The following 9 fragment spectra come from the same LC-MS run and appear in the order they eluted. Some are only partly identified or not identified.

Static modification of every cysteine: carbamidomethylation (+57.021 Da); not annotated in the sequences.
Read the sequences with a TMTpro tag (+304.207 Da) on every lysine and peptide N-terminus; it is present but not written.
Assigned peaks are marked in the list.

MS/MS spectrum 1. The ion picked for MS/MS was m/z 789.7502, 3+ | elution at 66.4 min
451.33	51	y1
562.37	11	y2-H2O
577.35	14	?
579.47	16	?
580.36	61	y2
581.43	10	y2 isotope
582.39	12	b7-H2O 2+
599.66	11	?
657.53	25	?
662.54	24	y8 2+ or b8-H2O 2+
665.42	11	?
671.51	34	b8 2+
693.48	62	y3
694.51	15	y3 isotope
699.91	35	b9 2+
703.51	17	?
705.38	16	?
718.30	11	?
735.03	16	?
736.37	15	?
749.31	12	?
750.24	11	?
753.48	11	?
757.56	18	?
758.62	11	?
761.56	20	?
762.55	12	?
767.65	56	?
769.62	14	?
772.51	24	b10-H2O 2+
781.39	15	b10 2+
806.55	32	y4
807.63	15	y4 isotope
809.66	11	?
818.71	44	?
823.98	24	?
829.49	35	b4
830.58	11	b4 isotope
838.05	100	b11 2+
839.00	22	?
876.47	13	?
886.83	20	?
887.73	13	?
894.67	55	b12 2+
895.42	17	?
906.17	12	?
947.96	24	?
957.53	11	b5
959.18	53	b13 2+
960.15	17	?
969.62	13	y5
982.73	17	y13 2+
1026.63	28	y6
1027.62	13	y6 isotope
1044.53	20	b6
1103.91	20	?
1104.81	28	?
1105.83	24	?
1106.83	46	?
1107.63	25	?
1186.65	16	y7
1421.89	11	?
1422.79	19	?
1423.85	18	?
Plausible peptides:
#1 VYFDQSHCGYLLEK	firm, 99%
Formula: C96[13C]14H165N21[15N]4O30S
Neutral mass: 2366.229 Da

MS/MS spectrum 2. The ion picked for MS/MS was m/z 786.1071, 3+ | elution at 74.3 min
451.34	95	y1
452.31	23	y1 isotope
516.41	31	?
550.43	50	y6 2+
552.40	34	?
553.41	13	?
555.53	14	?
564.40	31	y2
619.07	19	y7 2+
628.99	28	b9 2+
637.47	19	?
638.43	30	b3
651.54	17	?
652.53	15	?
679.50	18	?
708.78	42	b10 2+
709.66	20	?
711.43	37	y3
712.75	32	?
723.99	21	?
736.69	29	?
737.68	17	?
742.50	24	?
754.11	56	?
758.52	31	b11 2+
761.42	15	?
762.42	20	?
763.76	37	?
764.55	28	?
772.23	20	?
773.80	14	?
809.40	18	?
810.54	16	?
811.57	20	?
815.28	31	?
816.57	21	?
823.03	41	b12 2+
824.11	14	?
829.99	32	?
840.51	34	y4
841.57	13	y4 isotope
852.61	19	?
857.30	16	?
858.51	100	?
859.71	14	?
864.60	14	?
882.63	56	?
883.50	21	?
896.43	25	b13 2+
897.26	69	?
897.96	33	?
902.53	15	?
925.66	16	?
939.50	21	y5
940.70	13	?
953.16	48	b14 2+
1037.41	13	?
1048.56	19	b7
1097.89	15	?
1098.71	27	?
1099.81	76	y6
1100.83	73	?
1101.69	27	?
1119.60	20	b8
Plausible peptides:
#1 YAVPALEAHCVEFLK at M+1	firm, 99%
Formula: C97[13C]14H173N21[15N]4O28S
Neutral mass: 2355.299 Da (M+1 peak)

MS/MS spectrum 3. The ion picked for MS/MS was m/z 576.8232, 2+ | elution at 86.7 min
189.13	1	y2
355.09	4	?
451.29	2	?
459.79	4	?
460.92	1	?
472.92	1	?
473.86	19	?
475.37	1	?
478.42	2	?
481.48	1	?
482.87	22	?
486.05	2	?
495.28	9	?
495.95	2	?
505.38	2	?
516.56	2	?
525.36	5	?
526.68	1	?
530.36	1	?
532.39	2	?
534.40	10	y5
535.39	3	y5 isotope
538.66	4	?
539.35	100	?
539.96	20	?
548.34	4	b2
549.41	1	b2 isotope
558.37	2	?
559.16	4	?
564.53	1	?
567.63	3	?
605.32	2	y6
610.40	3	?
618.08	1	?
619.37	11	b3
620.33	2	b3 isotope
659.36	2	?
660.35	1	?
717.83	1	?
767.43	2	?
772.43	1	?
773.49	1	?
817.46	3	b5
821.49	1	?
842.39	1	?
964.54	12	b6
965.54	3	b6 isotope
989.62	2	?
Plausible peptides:
#1 GWAPTFLG	fair, 70%
#2 anything else	speculative, 30%
Neutral mass: 1151.632 Da

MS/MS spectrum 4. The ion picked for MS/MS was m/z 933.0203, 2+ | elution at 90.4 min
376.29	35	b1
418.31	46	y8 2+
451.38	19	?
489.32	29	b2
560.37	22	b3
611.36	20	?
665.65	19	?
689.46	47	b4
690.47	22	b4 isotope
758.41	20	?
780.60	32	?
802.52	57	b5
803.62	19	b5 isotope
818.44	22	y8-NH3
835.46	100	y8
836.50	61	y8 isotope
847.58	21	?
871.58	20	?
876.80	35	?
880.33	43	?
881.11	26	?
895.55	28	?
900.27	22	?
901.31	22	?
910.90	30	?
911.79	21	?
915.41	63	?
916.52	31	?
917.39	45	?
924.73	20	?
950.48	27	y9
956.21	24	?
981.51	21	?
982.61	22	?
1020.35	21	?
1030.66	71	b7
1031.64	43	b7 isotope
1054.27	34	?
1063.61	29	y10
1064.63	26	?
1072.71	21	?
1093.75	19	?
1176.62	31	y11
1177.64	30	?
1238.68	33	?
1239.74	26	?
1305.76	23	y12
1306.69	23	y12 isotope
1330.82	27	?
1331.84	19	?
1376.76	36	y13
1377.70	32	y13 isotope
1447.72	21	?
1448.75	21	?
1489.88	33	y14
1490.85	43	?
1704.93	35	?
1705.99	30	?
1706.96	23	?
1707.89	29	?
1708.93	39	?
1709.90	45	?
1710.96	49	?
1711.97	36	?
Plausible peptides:
#1 ALAELIDNSLSATSR	firm, 99%
Formula: C73[13C]7H138N20[15N]2O28
Neutral mass: 1864.026 Da

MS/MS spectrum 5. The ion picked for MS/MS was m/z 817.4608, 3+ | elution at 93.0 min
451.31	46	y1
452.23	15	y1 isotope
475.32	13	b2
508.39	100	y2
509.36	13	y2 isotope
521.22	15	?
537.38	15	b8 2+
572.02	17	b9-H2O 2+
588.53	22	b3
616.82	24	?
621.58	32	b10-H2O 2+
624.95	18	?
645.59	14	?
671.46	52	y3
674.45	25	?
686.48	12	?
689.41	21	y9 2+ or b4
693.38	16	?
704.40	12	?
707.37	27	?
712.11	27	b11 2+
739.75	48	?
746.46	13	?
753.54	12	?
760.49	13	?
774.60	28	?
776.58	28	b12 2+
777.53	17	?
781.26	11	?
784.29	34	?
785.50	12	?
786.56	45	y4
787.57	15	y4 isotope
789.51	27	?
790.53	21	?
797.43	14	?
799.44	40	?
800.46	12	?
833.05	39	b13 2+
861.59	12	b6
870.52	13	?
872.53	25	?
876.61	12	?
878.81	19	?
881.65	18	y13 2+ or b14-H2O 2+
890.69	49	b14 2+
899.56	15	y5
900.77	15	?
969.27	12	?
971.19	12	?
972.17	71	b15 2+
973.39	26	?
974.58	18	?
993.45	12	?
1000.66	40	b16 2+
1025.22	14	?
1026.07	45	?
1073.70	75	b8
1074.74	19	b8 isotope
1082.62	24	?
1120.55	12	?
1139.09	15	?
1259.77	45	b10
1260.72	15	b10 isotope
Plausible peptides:
#1 GILTN(deam)GLVSVYELDYGK	good, 90%
Formula: C100[13C]14H182N20[15N]4O34
Neutral mass: 2449.361 Da

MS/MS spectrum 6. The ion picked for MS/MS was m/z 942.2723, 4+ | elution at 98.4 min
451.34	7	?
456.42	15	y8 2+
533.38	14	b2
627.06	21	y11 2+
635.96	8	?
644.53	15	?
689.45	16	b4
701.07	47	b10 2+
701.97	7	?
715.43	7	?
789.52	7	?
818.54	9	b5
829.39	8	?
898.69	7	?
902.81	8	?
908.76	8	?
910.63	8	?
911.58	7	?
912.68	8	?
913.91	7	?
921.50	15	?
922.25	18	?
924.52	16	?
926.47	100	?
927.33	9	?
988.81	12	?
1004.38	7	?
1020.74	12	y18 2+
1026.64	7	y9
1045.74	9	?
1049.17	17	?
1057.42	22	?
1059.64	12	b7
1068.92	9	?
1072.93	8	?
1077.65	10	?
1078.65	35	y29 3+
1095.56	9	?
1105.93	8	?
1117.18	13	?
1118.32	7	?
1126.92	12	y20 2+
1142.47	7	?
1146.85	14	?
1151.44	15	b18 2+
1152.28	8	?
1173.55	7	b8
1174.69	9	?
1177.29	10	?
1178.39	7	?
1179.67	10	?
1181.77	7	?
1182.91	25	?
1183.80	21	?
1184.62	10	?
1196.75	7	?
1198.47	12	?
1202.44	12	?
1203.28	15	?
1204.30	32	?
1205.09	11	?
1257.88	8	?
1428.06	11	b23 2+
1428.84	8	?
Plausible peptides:
#1 IDGVEQLNNILVIGM(ox)TNRPDLIDEALLRPGR at M+1	tentative, 50%
#2 IDGVEQLNNILVIGM(ox)TN(deam)RPDLIDEALLRPGR	speculative, 25%
#3 IDGVEQLNNILVIGM(ox)TNR(cit)PDLIDEALLRPGR	speculative, 5%
#4 anything else	speculative, 20%
Neutral mass: 3765.060 Da (M+1 peak)

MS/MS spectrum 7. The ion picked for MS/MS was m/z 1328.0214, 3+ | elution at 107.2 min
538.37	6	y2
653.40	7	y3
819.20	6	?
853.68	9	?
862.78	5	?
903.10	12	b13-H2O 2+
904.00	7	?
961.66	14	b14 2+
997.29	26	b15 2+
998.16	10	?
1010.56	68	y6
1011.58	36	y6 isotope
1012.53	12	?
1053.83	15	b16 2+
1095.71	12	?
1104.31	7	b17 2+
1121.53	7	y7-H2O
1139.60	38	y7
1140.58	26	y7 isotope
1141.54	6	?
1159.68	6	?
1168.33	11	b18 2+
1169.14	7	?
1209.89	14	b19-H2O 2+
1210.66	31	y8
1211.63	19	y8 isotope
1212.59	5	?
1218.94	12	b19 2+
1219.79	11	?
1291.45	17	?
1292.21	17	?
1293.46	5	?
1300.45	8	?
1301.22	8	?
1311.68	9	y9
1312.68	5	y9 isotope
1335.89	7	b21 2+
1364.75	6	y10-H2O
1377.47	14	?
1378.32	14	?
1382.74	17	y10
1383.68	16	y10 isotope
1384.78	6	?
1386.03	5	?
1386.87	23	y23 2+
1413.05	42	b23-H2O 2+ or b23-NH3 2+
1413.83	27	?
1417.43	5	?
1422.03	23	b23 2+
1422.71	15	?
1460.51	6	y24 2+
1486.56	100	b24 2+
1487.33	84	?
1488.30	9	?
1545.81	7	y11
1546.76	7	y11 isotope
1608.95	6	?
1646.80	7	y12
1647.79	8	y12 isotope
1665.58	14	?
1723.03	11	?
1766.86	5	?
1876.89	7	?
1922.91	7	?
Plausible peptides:
#1 VENHYDFQDIASVVALTQTYATAEPFIDSK at M+1	fair, 65%
#2 VEN(deam)HYDFQDIASVVALTQTYATAEPFIDSK	speculative, 15%
#3 anything else	speculative, 20%
Neutral mass: 3981.042 Da (M+1 peak)

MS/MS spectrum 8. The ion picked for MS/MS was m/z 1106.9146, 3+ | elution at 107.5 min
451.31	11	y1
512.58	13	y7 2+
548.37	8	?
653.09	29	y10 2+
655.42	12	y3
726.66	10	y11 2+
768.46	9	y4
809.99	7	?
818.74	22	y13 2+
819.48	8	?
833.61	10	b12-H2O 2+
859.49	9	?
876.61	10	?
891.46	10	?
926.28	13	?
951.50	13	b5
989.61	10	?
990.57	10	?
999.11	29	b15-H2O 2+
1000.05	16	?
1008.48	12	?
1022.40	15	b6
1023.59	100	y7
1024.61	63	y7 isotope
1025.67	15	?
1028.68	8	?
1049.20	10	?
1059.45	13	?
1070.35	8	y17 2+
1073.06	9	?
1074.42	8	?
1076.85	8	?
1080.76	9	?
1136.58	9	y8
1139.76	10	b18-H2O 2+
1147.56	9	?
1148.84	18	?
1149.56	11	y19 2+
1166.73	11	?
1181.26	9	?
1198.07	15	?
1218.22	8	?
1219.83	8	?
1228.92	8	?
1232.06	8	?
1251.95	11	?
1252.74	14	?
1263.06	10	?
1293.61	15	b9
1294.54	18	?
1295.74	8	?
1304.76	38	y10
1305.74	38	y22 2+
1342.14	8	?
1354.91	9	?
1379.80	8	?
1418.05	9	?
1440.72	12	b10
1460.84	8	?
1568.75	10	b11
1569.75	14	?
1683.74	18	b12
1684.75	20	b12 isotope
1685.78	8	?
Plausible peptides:
#1 N(deam)ECLEAGTLFQDPSFPAIPSALGFK	good, 85%
#2 anything else	speculative, 15%
Formula: C139[13C]14H234N30[15N]4O45S
Neutral mass: 3317.722 Da

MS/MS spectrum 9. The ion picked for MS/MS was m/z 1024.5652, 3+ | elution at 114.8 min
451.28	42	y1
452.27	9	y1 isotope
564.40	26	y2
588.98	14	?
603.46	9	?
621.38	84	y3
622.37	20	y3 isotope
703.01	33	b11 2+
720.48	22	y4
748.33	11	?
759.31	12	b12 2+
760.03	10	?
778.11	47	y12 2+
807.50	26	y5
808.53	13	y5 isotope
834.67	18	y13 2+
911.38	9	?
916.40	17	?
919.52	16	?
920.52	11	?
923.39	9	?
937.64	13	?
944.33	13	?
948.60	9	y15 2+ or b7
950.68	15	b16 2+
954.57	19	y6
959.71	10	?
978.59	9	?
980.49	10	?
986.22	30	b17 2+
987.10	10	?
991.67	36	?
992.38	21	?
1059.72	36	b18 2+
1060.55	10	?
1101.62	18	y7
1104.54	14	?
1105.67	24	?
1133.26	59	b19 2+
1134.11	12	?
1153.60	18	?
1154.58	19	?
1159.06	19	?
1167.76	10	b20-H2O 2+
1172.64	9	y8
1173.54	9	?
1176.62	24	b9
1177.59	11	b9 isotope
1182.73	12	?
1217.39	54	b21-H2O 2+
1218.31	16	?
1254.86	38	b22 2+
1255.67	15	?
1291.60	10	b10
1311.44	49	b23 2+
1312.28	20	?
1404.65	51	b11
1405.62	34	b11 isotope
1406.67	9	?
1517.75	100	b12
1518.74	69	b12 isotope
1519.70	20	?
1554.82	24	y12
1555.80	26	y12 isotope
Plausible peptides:
#1 GIEAGSEDIDILPN(deam)GLAFFSVGLK	good, 90%
Formula: C128[13C]14H225N27[15N]4O43
Neutral mass: 3070.674 Da

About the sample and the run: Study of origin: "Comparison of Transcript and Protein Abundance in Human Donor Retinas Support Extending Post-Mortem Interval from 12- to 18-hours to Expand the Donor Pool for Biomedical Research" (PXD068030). Organism of origin: Homo sapiens. Experimental condition: material: retina (macular punch inferior to fovea); mixed in multiplex: post-mortem interval 12 h and 18 h, 7 donors; fraction: high pH fraction 30% acetonitrile. Peptides were generated by digestion with trypsin. Acquired on Orbitrap Eclipse with CID. The fragment scans are low resolution (about ±0.5 m/z).